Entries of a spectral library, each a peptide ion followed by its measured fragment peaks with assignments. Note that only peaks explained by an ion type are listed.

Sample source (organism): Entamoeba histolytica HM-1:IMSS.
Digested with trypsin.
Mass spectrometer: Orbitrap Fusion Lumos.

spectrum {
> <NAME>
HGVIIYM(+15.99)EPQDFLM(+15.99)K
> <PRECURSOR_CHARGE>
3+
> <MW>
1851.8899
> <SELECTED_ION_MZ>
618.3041
mass/charge	rel. int.	Annotation
195.0872	27	b2
294.1548	33	b3
341.1453	19	PQD internal
407.2397	63	b4
415.7237	21	y7-CH4SO++
447.7239	46	y7++
492.3299	20	a5
520.3245	100	b5
605.3297	14	y5-CH4SO
655.3928	14	a6
669.3290	21	y5
683.3876	96	b6
779.3712	18	y6-H2O
797.3871	15	y6
830.4372	60	y7-CH4SO
894.4404	62	y7
959.4670	29	b8
}
Match probability: 0.99

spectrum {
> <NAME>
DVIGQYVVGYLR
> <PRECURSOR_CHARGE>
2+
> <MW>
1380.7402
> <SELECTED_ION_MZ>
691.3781
mass/charge	rel. int.	Annotation
158.0927	1	y1-NH3
171.1127	5	IG internal
175.1189	11	y1
186.0874	6	GQ internal
187.1077	55	a2
215.1027	46	b2
263.1393	2	YV internal
264.1346	2	QY-CO internal
271.1764	3	y2-NH3
288.2027	5	y2
292.1289	2	QY internal
299.1712	11	IGQ internal
310.1761	1	b3-H2O
320.1602	2	VGY internal
328.1868	9	b3
349.1506	5	GQY internal
385.2075	4	b4
433.2455	1	VGYL internal
434.2401	2	y3-NH3
448.2193	4	GQYV internal
451.2670	4	y3
462.2361	2	IGQY internal
491.2599	2	y4-NH3
508.2878	27	y4
513.2672	3	b5
590.3269	3	y5-NH3
607.3558	32	y5
676.3301	3	b6
706.4240	35	y6
869.4872	55	y7
980.5215	3	y8-NH3
997.5448	17	y8
1037.5405	10	y9-NH3
1054.5669	100	y9
1150.6254	1	y10-NH3
1167.6512	23	y10
}
Match probability: 0.99

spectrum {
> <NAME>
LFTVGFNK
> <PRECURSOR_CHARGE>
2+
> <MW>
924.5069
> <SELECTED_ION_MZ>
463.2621
mass/charge	rel. int.	Annotation
120.0806	100	imm. F
129.1021	31	y1-H2O
130.0862	10	y1-NH3
147.1128	18	y1
173.1283	11	TV-CO internal
177.1024	3	GF-CO internal
183.1126	5	TV-H2O internal
201.1236	11	TV internal
205.0975	4	GF internal
233.1649	60	a2
244.1289	7	y2-NH3
249.1232	3	FT internal
258.1451	6	TVG internal
261.1573	31	b2
319.1396	3	GFN internal
344.1976	4	b3-H2O
362.2064	3	b3
397.7135	8	y7-H2O++
405.2128	3	FTVG internal
408.2242	7	y3
465.2454	34	y4
564.3135	18	y5
647.3506	3	b6-H2O
648.3362	3	y6-NH3
665.3608	55	b6
794.4182	7	y7-H2O
812.4283	16	y7
}
Match probability: 0.99